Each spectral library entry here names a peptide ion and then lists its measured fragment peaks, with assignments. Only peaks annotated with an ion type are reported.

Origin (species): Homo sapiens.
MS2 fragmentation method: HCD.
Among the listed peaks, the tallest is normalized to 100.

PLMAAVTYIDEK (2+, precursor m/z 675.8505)
(129.103 12) "y1-H2O"
(130.086 3) "y1-NH3"
(136.076 5) "imm(Y)"
(147.113 9) "y1"
(173.129 2) "internal VT-CO"
(183.149 100) "a2"
(201.124 4) "internal VT"
(203.085 2) "internal MA"
(211.144 92) "b2"
(217.137 2) "internal LM-CO"
(245.132 2) "internal LM"
(258.144 11) "y2-H2O"
(272.163 2) "internal AVT"
(274.123 2) "internal MAA"
(276.155 15) "y2"
(342.185 28) "b3"
(378.201 2) "internal TYI"
(385.229 5) "a4"
(391.183 15) "y3"
(413.221 15) "b4"
(456.264 7) "a5"
(484.260 15) "b5"
(493.231 2) "internal TYID"
(504.267 15) "y4"
(583.327 6) "b6"
(667.329 19) "y5"
(750.373 5) "y6-H2O"
(768.377 37) "y6"
(867.446 27) "y7"
(938.483 39) "y8"
(1009.520 49) "y9"
(1122.542 2) "y10-H2O"
(1140.561 72) "y10"
(1253.642 16) "y11"
Estimated probability: 99%